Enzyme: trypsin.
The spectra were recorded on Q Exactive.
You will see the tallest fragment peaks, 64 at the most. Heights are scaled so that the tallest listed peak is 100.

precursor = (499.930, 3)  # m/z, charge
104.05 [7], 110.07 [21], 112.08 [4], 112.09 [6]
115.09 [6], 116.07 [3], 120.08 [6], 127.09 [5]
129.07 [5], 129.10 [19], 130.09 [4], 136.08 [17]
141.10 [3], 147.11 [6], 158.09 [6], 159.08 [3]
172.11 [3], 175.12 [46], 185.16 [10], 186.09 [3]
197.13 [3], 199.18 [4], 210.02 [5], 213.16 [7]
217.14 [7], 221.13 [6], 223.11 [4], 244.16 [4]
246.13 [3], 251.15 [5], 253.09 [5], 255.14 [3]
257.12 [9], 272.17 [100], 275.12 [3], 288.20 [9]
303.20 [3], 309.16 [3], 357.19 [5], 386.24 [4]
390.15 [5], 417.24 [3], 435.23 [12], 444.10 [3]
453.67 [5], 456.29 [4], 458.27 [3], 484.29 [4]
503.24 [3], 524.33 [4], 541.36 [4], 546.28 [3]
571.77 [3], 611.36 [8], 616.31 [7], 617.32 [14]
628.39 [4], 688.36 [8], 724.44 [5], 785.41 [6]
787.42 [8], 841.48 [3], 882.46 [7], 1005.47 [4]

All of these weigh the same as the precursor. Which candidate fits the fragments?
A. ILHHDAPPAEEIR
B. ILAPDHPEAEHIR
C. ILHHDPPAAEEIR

The answer is C.

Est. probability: 0.99
Peak identities:
  175.12 y1
  288.20 y2
  417.24 y3
  546.28 y4
  617.32 y5
  309.16 y5 2+
  688.36 y6
  785.41 y7
  882.46 y8
  251.15 b4 2+
  616.31 b5
  357.19 b6 2+
  158.09 y1-NH3
  199.18 a2
  390.15 HHD internal
  110.07 immonium H
  112.09 immonium R-NH3